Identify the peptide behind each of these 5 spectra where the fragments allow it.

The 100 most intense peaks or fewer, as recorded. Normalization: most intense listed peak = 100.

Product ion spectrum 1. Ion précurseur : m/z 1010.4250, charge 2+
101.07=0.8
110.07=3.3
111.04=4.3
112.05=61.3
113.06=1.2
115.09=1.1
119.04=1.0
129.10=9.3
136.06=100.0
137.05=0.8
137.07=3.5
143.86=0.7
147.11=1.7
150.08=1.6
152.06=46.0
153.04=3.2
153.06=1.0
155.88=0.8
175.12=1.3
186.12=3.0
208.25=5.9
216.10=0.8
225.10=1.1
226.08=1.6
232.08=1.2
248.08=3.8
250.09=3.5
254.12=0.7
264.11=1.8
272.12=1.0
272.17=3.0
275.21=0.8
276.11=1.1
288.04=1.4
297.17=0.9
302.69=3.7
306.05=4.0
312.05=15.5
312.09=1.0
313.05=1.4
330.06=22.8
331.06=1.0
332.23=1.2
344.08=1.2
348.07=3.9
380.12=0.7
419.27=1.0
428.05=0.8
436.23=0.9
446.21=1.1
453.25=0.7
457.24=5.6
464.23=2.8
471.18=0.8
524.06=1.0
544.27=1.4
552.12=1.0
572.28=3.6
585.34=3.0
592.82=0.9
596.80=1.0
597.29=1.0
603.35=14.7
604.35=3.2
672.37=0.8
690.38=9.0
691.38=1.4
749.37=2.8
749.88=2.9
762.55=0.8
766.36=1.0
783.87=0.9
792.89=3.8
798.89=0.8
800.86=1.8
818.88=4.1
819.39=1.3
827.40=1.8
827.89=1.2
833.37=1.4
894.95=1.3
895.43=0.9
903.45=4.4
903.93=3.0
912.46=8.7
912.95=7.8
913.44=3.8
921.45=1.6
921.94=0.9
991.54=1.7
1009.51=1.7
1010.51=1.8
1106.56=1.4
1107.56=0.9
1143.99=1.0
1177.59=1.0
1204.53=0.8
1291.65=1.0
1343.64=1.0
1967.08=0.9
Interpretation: LGS(ph)SHS(ph)NADSTLSPSSGKK
Match confidence: 0.70
Other possibilities: LGSS(ph)HS(ph)NADSTLSPSSGKK, probability 0.15; anything else, probability 0.15
Protein's organism: Neurospora crassa
Peak identities for the first candidate:
ion	m/z
y1	147.11
y2	275.21
y3	332.23
y4	419.27
y6	603.35
y7	690.38
y10	991.54
y11	1106.56
y13	1291.65
y1-H2O	129.10
y6-H2O	585.34
y7-H2O	672.37
y15-H3PO4++	749.37
y16-H3PO4++	792.89
b5-H3PO4	464.23
H immonium	110.07
y6 isotope	604.35
y7 isotope	691.38
y15-H3PO4++ isotope	749.88
y11 isotope	1107.56

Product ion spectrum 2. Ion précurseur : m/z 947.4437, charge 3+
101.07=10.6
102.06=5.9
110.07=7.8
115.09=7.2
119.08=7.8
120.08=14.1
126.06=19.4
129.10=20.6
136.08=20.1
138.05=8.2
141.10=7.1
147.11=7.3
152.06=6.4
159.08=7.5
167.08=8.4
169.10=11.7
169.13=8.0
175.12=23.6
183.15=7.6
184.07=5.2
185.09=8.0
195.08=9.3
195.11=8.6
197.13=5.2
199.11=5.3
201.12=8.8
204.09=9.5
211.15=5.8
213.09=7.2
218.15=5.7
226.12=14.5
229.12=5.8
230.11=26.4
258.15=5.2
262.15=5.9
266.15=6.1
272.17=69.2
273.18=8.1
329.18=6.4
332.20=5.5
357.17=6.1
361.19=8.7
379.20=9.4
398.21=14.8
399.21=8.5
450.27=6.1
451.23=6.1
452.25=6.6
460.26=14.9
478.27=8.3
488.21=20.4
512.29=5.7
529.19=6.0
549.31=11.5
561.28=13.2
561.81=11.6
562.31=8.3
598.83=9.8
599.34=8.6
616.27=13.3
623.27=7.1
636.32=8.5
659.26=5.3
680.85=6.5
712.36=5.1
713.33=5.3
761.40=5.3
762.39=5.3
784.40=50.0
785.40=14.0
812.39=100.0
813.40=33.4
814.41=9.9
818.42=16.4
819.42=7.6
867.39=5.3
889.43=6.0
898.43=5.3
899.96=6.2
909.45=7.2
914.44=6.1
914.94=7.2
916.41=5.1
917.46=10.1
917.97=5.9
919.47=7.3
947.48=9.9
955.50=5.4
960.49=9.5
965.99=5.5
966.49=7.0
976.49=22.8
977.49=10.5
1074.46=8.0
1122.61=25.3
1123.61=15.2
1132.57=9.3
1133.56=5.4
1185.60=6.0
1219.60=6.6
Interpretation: SREDQPVPPPSVAYSGVGTGSLYGS(ph)PR
Match confidence: 0.99
Calculated monoisotopic mass: 2839.3178 Da
Protein's organism: Neurospora crassa
Stretches of unproven order: S1-D4, P9-A13, S15-V17, G18-T19, G20-L22, Y23-S25
Peak identities:
ion	m/z
y1	175.12
y2	272.17
y5	659.26
y8	916.41
y10	1074.46
b4	488.21
b5	616.27
b6	713.33
b7	812.39
b8	909.45
b13++	680.85
b14++	762.39
y4-H3PO4	398.21
y5-H3PO4	561.28
y7-H3PO4	761.40
y8-H3PO4	818.42
y9-H3PO4	919.47
y10-H3PO4	976.49
y12-H3PO4	1132.57
y13-H3PO4	1219.60
y19-H3PO4++	917.46
y20-H3PO4++	965.99
y24-H3PO4++	1185.60
b12-H2O++	636.32
a7	784.40
int(SVA)	258.15
int(PPPS)	379.20
int(PPSVA)	452.25
int(PPPSVA)	549.31
Q immonium	101.07
E immonium	102.06
Y immonium	136.08
y2 isotope	273.18
a7 isotope	785.40
b7 isotope	813.40
b7 2nd isotope	814.41
y8-H3PO4 isotope	819.42
y19-H3PO4++ isotope	917.97
y20-H3PO4++ isotope	966.49
y10-H3PO4 isotope	977.49

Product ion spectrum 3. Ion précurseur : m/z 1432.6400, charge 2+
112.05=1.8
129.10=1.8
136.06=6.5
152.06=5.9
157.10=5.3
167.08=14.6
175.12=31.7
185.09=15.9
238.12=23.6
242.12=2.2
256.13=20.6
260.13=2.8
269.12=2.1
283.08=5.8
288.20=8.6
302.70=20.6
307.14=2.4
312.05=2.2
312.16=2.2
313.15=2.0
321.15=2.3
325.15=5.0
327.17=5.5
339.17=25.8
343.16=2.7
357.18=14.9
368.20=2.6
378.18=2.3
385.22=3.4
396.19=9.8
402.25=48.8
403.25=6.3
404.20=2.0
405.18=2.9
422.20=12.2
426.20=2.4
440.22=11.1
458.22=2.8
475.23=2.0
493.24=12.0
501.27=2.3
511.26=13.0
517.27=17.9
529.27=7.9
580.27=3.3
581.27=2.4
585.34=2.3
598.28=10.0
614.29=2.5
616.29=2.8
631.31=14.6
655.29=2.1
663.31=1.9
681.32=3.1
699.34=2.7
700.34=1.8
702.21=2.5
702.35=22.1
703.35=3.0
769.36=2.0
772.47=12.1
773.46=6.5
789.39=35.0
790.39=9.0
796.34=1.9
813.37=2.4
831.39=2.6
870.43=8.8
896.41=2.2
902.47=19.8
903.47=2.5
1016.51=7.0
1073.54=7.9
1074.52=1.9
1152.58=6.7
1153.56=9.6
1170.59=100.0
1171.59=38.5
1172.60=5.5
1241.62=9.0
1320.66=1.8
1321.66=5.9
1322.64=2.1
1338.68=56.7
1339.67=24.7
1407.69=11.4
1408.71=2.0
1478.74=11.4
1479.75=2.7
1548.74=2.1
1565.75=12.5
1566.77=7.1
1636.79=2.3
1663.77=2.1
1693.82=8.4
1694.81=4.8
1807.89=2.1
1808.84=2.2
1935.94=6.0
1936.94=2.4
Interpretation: PSATTASTNGANGASAS(ph)PAPGNLSANDNIR
Match confidence: 0.98
Calculated monoisotopic mass: 2863.2734 Da
Protein's organism: Neurospora crassa
Stretches of unproven order: P1-S2, T8-N9, G10-N12, G13-A14, S15-S17
Peak identities:
ion	m/z
y1	175.12
y2	288.20
y3	402.25
y4	517.27
y5	631.31
y6	702.35
y7	789.39
y8	902.47
y9	1016.51
y10	1073.54
y11	1170.59
y12	1241.62
y13	1338.68
y16	1663.77
y18++	896.41
b2	185.09
b3	256.13
b4	357.18
b5	458.22
b6	529.27
b7	616.29
b9	831.39
y3-NH3	385.22
y5-NH3	614.29
y11-H2O	1152.58
y11-NH3	1153.56
y13-H2O	1320.66
y13-NH3	1321.66
y14-H3PO4	1407.69
y15-H3PO4	1478.74
y16-H3PO4	1565.75
y17-H3PO4	1636.79
y18-H3PO4	1693.82
y19-H3PO4	1807.89
y21-H3PO4	1935.94
b2-H2O	167.08
b3-H2O	238.12
b4-H2O	339.17
b5-H2O	440.22
b6-H2O	511.26
b7-H2O	598.28
b8-H2O	699.34
b9-H2O	813.37
a2	157.10
int(SAT-H2O)	242.12
int(SAT)	260.13
int(PGN)	269.12
int(DNI)	343.16
y3 isotope	403.25
b8-H2O isotope	700.34
y6 isotope	703.35
y7 isotope	790.39
y8 isotope	903.47
y11 isotope	1171.59
y13 isotope	1339.67
y14-H3PO4 isotope	1408.71
y15-H3PO4 isotope	1479.75
y18-H3PO4 isotope	1694.81
y21-H3PO4 isotope	1936.94

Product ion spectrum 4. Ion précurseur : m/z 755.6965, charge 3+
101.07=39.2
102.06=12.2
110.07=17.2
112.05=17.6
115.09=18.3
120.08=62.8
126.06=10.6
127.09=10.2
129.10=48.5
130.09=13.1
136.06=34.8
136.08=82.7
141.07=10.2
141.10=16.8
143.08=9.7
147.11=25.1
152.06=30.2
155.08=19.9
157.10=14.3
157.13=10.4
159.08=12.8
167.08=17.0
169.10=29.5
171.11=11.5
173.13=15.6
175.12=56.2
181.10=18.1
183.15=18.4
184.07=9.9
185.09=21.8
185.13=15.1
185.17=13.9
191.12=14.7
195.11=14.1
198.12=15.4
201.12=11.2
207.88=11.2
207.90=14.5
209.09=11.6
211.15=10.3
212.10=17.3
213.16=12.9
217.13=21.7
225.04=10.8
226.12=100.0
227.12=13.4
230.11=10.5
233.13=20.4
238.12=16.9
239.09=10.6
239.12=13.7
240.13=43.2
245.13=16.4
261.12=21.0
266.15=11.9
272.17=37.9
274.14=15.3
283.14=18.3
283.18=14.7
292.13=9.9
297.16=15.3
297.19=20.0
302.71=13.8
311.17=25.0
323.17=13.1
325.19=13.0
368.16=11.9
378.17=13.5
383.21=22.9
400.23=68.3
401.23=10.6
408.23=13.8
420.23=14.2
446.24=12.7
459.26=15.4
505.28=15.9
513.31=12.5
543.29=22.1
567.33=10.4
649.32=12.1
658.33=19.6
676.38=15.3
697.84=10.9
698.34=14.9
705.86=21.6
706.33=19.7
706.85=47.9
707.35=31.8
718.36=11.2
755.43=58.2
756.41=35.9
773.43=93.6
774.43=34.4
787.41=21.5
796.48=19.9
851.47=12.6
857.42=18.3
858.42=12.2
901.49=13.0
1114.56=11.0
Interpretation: LGSAPPPQTQS(ph)GYQPYIPQR
Match confidence: 0.45
Other possibilities: LGS(ph)APPPQTQSGYQPYIPQR, probability 0.30; LGSAPPPQT(ph)QSGYQPYIPQR, probability 0.10
Protein's organism: Neurospora crassa
Peak identities for the first candidate:
ion	m/z
y1	175.12
y3	400.23
y4	513.31
y5	676.38
y6	773.43
y7	901.49
b2	171.11
y3-NH3	383.21
b3-H2O	240.13
b4-H2O	311.17
b5-H2O	408.23
b6-H2O	505.28
int(APP)	266.15
int(PPQ)	323.17
int(PPPQ)	420.23
Q immonium	101.07
Y immonium	136.08
y3 isotope	401.23
y6 isotope	774.43

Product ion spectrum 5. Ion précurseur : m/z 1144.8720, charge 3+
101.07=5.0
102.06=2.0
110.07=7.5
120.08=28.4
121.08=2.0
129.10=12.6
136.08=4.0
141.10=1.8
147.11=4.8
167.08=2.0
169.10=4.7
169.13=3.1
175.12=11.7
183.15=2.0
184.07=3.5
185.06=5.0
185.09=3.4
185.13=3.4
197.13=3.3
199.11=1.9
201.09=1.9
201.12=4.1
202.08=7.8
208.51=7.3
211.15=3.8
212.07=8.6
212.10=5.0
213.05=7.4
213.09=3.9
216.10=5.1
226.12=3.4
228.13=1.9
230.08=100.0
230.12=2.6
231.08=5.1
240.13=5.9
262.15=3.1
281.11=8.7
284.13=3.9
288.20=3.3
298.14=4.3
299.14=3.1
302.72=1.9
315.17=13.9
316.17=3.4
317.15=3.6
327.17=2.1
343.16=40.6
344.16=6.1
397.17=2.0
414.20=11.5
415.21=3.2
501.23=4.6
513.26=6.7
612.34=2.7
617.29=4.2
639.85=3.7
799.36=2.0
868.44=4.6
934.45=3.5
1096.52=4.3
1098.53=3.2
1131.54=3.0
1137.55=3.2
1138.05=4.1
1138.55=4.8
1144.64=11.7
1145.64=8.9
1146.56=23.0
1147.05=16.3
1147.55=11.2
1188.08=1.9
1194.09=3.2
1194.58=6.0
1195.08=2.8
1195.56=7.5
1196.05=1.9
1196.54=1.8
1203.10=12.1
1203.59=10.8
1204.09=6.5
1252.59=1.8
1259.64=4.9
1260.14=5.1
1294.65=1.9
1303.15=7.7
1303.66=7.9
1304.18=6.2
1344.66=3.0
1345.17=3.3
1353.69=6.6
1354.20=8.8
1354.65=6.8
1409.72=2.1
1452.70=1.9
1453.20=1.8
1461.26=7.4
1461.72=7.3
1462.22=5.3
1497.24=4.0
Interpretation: DNIASQTSILPVVEEAAEGRSS(ph)TEQQVHNSR
Match confidence: 0.55
Other possibilities: DNIASQTSILPVVEEAAEGRS(ph)STEQQVHNSR, probability 0.40
Protein's organism: Neurospora crassa
Peak identities for the first candidate:
ion	m/z
y1	175.12
y2	262.15
y4	513.26
y7	868.44
y9	1098.53
b2	230.08
b3	343.16
b4	414.20
b5	501.23
y17-H3PO4++	934.45
y21-H3PO4++	1146.56
y22-H3PO4++	1203.10
y23-H3PO4++	1259.64
y24-H3PO4++	1303.15
y25-H3PO4++	1353.69
b2-H2O	212.07
b2-NH3	213.05
b4-NH3	397.17
b8-H2O	799.36
a2	202.08
a3	315.17
int(PV-CO)	169.13
int(LP-CO)	183.15
int(IA)	185.13
int(PV)	197.13
int(EA)	201.09
int(SI)	201.12
int(LP)	211.15
int(SQ)	216.10
int(NI)	228.13
int(SQT-H2O)	299.14
int(SQT)	317.15
Q immonium	101.07
E immonium	102.06
H immonium	110.07
b2 isotope	231.08
a3 isotope	316.17
b3 isotope	344.16
y21-H3PO4++ isotope	1147.05
y21-H3PO4++ 2nd isotope	1147.55
y22-H3PO4++ isotope	1203.59
y22-H3PO4++ 2nd isotope	1204.09
y23-H3PO4++ isotope	1260.14
y24-H3PO4++ isotope	1303.66
y25-H3PO4++ isotope	1354.20

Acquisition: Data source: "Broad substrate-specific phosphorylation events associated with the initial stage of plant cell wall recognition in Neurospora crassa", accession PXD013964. Sample: Neurospora crassa. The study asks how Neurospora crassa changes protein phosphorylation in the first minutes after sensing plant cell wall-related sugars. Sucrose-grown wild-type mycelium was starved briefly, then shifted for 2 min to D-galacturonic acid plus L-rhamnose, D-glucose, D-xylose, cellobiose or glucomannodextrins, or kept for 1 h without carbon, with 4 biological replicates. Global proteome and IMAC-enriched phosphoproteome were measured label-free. Protease for the digest: trypsin. For these measurements the instrument was Q Exactive.